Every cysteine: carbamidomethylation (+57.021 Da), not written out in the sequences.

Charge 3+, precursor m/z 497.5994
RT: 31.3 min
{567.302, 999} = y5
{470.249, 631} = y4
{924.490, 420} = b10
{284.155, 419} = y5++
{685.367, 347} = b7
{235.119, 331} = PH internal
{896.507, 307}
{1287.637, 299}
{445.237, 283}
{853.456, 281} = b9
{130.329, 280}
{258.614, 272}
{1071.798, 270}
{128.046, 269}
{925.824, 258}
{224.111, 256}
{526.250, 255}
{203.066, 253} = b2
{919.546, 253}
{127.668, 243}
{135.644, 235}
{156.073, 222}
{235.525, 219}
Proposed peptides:
1. DSLARAAPAAPHARS (90%)
Mods: none
Molecular formula: C62H103N23O20
Error: +0.9 ppm
Bond coverage: 5 of 14
Measured neutral mass: 1489.776 Da

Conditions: The analysed material came from Trichoplusia ni. The sample: strain: High Five cells; material: purified recombinant human UBR4/KCMF1/CALM1 complex with copurified insect proteins; extract: HisTrap affinity and size-exclusion purification. Proteins were subjected to digestion with Asp-N. Instrument: Orbitrap Exploris 480 (fragmentation by HCD).